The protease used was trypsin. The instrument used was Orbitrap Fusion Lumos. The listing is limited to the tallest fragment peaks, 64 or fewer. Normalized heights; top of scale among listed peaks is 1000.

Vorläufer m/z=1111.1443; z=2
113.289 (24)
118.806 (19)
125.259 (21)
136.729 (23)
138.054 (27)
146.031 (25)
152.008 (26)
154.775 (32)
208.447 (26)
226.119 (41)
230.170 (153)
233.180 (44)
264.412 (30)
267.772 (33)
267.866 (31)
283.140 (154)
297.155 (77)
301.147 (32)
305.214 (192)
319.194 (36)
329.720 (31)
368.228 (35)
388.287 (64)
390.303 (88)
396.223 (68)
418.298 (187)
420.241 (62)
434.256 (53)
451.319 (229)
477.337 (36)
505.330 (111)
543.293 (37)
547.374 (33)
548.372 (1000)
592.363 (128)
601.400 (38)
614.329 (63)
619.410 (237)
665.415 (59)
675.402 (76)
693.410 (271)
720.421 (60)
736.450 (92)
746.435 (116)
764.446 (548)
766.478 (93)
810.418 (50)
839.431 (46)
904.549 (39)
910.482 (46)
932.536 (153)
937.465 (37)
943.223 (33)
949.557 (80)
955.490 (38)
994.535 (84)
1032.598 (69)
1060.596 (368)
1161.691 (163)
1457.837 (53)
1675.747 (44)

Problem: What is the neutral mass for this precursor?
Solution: The calculation (m/z − 1.00728) × 2 returns 2220.274 Da.

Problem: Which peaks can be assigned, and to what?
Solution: 451.32 (y1); 548.37 (y2); 619.41 (y3); 766.48 (y4); 1161.69 (y8); 1457.84 (y11); 418.30 (b1); 505.33 (b2); 592.36 (b3); 693.41 (b4); 764.45 (b5); 932.54 (b7); 1060.60 (b8); 601.40 (y3-H2O); 675.40 (b4-H2O); 746.44 (b5-H2O); 390.30 (a1); 477.34 (a2); 665.42 (a4); 736.45 (a5); 1032.60 (a8); 226.12 (int(QP)); 283.14 (int(QPG)); 297.16 (int(PAQ)); 396.22 (int(PGQL)); 543.29 (int(PGQLF)); 614.33 (int(PGQLFA)); 305.21 (cleaved tag)

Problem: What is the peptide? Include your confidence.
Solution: (+304.21)-LSSTAPAQPGQLFAPK(+304.21) [0.99]

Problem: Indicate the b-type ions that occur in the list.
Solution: b1, b2, b3, b4, b5, b7 and b8.